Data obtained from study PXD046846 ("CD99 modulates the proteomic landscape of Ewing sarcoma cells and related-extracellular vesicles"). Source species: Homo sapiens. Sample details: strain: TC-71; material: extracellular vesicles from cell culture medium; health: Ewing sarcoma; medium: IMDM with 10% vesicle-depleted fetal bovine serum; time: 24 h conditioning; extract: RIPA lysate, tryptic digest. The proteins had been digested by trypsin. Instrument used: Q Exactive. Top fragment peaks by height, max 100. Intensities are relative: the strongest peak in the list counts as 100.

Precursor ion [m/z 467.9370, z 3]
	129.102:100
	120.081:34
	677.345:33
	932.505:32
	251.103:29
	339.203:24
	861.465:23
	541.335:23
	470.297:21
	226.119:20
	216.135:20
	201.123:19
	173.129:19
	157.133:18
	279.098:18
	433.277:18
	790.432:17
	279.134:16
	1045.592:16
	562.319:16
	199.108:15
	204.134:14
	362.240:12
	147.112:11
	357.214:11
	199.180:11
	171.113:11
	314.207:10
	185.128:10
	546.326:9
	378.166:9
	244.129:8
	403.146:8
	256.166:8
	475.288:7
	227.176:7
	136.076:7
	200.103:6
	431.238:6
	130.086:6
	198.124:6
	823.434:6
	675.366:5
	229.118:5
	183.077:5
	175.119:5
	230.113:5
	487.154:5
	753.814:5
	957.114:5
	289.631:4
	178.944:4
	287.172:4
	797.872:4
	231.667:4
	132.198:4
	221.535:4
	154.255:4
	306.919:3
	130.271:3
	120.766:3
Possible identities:
1. [Carbamidomethyl]-VSILAAIDEASKK [0.75]
Observed mass: 1400.789 Da
Peak labels: a(1) (129.10) | y(6) (677.35) | y(9) (932.51) | b(3)-H2O (339.20) | y(8) (861.47) | b(5) (541.34) | b(4) (470.30) | b(2)-H2O (226.12) | a(2) (216.14) | int(SI) (201.12) | int(SI-CO) (173.13) | int(LA-CO) (157.13) | y(4) (433.28) | y(7) (790.43) | y(10) (1045.59) | y(5) (562.32) | y(3) (362.24) | y(1) (147.11) | b(3) (357.21) | int(IL-CO) (199.18) | int(SIL) (314.21) | int(LA) (185.13) | b(2) (244.13) | int(DEAS) (403.15) | int(LAA) (256.17) | int(IL) (227.18) | y(8) 2+ (431.24) | y(1)-NH3 (130.09) | int(ID) (229.12) | int(ASK) (287.17)